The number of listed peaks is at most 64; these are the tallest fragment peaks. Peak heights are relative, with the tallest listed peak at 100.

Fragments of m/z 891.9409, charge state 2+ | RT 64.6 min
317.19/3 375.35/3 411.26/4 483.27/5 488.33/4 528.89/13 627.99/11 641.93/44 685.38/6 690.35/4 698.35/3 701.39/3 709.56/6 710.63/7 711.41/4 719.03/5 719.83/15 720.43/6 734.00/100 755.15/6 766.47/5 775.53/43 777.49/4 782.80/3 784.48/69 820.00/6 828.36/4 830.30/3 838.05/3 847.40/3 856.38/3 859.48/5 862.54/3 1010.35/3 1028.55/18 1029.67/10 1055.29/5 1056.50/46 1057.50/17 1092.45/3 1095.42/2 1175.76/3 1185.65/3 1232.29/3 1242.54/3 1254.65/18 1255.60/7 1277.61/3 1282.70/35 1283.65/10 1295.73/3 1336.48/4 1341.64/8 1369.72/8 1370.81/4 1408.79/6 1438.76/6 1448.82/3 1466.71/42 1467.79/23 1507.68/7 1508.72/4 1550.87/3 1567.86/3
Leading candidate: SQTPSPEPNET[Formyl]VLVEK
Assignment confidence: 80%
Also possible: another sequence or form, 20%
Explained peaks:
317.19/3 [b3] 375.35/3 [unknown] 411.26/4 [unknown] 483.27/5 [b5-H2O] 488.33/4 [y4] 528.89/13 [y9 2+] 627.99/11 [unknown] 641.93/44 [y11 2+] 685.38/6 [y12 2+] 690.35/4 [unknown] 698.35/3 [y6-H2O] 701.39/3 [unknown] 709.56/6 [unknown] 710.63/7 [unknown] 711.41/4 [unknown] 719.03/5 [unknown] 719.83/15 [unknown] 720.43/6 [unknown] 734.00/100 [y13 2+] 755.15/6 [unknown] 766.47/5 [unknown] 775.53/43 [y14-H2O 2+] 777.49/4 [unknown] 782.80/3 [unknown] 784.48/69 [y14 2+] 820.00/6 [unknown] 828.36/4 [y7-NH3] 830.30/3 [unknown] 838.05/3 [unknown] 847.40/3 [unknown] 856.38/3 [unknown] 859.48/5 [unknown] 862.54/3 [unknown] 1010.35/3 [unknown] 1028.55/18 [unknown] 1029.67/10 [unknown] 1055.29/5 [unknown] 1056.50/46 [y9] 1057.50/17 [y9 iso1] 1092.45/3 [unknown] 1095.42/2 [unknown] 1175.76/3 [unknown] 1185.65/3 [y10] 1232.29/3 [unknown] 1242.54/3 [unknown] 1254.65/18 [unknown] 1255.60/7 [unknown] 1277.61/3 [b12-H2O] 1282.70/35 [y11] 1283.65/10 [y11 iso1] 1295.73/3 [unknown] 1336.48/4 [unknown] 1341.64/8 [unknown] 1369.72/8 [y12] 1370.81/4 [y12 iso1] 1408.79/6 [unknown] 1438.76/6 [unknown] 1448.82/3 [unknown] 1466.71/42 [y13] 1467.79/23 [y13 iso1] 1507.68/7 [b14] 1508.72/4 [b14 iso1] 1550.87/3 [unknown] 1567.86/3 [y14]

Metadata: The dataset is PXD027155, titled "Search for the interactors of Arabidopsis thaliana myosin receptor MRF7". The sample analysed here came from Arabidopsis thaliana. The sample: strain: Col-0; material: whole seedlings; genotype: overexpression of GFP-ΔMRF7 (lacking DUF593); treatment: GFP-Trap pull-down; time: 2 weeks; medium: half-strength MS agar; extract: GFP-Trap co-immunoprecipitate, in-gel trypsin digest. The proteins had been digested by trypsin. Measured on LTQ Orbitrap Velos (CID). Fragments were measured at unit resolution, so match them within 0.5 m/z.